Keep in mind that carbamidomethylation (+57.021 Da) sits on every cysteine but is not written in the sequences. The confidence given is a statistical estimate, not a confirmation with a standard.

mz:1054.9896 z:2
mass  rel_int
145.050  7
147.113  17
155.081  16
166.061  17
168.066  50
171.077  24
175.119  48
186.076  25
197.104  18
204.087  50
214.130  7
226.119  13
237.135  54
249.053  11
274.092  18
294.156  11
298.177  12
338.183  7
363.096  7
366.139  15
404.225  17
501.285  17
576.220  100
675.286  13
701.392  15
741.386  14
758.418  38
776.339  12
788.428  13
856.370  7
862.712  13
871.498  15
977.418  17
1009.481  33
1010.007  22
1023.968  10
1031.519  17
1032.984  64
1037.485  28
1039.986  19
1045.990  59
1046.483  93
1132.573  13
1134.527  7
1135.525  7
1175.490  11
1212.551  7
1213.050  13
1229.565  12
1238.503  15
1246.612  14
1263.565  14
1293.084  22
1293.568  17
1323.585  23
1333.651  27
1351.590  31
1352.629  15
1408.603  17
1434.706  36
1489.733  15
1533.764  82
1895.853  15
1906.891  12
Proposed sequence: GRSCDVTSNTCLGPSIQTR
Confidence: 99%
Mods: only the fixed ones
Elemental formula: C82H141N29O32S2
Error: -4.4 ppm
Explained intensity: 53%
Taxon: Homo sapiens
Residues whose order the peaks leave open: G1-R2, S3-D5, P14-I16, Q17-T18
Ion assignments:
155.081  GP internal
175.119  y1+
197.104  b2-NH3+
214.130  b2+
298.177  PSI internal
363.096  SCD internal
404.225  y3+
576.220  b5+
675.286  b6+
701.392  y6+
741.386  y7-NH3+
758.418  y7+
776.339  b7+
871.498  y8+
977.418  b9+
1031.519  y9+
1045.990  parent-H2O++
1046.483  parent-NH3++
1132.573  y10+
1238.503  b11+
1246.612  y11+
1323.585  a12+
1333.651  y12+
1351.590  b12+
1408.603  b13+
1434.706  y13+
1533.764  y14+
1895.853  y17+

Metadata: Organism(s): Homo sapiens. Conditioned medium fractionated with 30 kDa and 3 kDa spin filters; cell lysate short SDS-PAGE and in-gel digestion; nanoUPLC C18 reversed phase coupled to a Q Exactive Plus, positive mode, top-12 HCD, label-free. The sample: strain: primary adipose-derived stem cells; medium: StemPro E8 serum- and albumin-free medium; time: 24 h preconditioning; method: nanoUPLC C18 reversed phase, Q Exactive Plus, positive mode, label-free. The proteins underwent trypsin digestion. Fragmentation was done with HCD.